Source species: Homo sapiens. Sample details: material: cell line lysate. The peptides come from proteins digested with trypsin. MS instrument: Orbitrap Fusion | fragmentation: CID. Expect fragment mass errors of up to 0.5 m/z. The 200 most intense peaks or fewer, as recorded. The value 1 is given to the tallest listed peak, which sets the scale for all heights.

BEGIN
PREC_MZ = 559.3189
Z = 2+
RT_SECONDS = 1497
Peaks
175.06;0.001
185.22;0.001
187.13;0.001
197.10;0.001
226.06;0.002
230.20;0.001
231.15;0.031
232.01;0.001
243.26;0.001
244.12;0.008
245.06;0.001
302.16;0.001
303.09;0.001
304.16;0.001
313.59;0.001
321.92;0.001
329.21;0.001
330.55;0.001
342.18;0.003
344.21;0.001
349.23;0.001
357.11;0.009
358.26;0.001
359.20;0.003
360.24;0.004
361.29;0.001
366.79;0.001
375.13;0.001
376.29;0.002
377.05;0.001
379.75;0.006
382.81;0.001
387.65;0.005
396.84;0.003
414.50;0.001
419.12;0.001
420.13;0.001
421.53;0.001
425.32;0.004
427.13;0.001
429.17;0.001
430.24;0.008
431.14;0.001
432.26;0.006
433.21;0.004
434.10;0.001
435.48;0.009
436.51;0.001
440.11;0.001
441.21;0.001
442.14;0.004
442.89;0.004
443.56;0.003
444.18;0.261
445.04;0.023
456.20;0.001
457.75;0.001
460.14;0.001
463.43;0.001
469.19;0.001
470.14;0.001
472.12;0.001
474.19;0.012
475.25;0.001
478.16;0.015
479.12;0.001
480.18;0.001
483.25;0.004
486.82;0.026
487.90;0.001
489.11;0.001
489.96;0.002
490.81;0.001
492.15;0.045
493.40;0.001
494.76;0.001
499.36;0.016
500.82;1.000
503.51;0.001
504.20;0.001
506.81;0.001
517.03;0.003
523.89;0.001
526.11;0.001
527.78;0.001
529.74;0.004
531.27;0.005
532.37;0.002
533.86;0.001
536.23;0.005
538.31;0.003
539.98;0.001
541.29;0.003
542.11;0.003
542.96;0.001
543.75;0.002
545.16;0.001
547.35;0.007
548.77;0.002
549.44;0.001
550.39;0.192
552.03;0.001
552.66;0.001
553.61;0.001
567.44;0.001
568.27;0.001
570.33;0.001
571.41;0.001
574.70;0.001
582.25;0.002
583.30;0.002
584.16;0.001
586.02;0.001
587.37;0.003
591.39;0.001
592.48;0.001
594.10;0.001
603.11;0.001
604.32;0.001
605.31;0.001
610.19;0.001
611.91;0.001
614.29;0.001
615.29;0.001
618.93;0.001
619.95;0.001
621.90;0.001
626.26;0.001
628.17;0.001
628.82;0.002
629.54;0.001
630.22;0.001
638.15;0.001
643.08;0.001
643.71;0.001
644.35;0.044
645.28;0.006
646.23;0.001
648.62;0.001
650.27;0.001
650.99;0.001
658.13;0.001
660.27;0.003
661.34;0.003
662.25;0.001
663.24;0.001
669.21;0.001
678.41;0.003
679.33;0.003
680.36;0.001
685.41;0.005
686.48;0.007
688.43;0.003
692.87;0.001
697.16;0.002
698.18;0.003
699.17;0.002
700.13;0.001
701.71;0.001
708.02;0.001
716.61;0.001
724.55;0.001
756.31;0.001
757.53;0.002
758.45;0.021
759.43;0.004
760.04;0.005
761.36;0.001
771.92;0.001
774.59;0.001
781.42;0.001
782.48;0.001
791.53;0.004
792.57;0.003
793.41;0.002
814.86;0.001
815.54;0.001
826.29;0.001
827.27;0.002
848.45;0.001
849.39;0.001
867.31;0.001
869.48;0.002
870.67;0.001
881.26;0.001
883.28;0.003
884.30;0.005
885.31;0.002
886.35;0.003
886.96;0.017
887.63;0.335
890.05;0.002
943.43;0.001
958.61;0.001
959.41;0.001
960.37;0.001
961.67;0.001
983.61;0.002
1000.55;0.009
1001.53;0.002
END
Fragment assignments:
y2: 231.15
precursor-H2O(2+): 550.39
b4: 644.35
b4 iso1: 645.28
b5: 758.45
b5 iso1: 759.43
b6: 887.63
Sequences that fit:
1. [TMT6plex]-EATINELV | fairly confident, 85%
Mods: a TMT 6/10/11-plex tag on the N-terminus; Formula: C46[13C]4H85N10[15N]O17; Theoretical neutral mass: 1116.6229 Da; Precursor error: +0.3 ppm; Backbone bonds with an ion: 3 of 7; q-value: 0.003; Protein: Thioredoxin (TXN, P10599); Observed mass: 1116.623 Da; Peptide ends: one end was not made by the enzyme; Order not shown by the fragments: E1-I4, L7-V8